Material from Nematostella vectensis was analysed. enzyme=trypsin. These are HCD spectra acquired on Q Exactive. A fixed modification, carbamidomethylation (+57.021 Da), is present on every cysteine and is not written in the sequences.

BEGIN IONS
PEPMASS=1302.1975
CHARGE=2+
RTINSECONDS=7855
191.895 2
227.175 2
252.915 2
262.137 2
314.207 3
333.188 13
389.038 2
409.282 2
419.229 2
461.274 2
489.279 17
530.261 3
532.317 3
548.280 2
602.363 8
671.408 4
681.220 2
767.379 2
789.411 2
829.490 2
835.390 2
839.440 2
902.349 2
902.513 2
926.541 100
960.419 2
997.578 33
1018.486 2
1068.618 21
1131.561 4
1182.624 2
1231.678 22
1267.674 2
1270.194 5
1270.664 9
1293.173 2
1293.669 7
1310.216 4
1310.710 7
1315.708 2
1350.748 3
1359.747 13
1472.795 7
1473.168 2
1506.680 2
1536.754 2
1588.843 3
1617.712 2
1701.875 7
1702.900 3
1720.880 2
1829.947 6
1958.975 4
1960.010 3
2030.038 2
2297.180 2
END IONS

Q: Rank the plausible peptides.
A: IISLFAEQNDLQYAAPGGLIGVGTR
Match confidence: very strong, 99%

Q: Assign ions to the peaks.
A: 926.541 y10, 997.578 y11, 1231.678 y13, 1068.618 y12, 489.279 y5, 1359.747 y14, 333.188 y3, 602.363 y6, 1293.669 precursor-NH3²⁺, 1701.875 y17, 1829.947 y18, 1131.561 b10, 1958.975 y19, 314.207 b3, 1293.173 precursor-H2O²⁺, 829.490 y9, 2030.038 y20, 461.274 int. ISLF, 227.175 b2, 419.229 int. SLFA, 409.282 b4-H2O